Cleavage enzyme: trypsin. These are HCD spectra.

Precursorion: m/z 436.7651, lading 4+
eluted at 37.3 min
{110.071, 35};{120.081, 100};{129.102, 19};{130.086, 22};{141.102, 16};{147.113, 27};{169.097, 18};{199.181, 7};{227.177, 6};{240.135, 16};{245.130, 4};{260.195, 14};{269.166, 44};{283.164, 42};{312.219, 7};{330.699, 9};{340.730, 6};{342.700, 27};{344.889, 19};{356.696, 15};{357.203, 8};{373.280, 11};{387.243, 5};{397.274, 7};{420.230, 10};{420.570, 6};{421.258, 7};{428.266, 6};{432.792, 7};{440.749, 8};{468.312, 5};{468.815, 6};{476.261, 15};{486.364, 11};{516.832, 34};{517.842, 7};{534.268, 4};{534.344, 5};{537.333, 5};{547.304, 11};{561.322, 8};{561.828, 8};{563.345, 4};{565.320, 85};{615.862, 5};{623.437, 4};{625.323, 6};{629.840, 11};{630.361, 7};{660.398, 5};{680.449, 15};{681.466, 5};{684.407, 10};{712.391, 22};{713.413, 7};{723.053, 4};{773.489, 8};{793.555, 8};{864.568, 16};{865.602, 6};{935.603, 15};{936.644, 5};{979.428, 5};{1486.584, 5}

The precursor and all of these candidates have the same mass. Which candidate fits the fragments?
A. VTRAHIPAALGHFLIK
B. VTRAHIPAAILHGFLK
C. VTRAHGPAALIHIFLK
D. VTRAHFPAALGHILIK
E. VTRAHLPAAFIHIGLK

(D)

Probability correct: 99%
Matched peaks:
  110.07 H immonium
  120.08 F immonium
  129.10 y1-H2O
  130.09 y1-NH3
  141.10 internal PA-CO
  147.11 y1
  169.10 internal PA
  199.18 internal IL-CO
  227.18 internal IL
  240.14 internal PAA
  245.13 internal FP
  260.20 y2
  283.16 b5++
  312.22 y5++
  340.73 y6++
  344.89 y10+++
  356.70 b6++
  373.28 y3
  397.27 y7++
  420.23 b12+++
  421.26 internal LGHI
  428.27 b4
  432.79 y8++
  440.75 b8++
  468.31 y9++
  476.26 b9++
  486.36 y4
  516.83 y10++
  547.30 b5-H2O
  561.32 b11++
  561.83 b11++ isotope
  565.32 b5
  629.84 b12++
  680.45 y6
  712.39 b6
  864.57 y8
  935.60 y9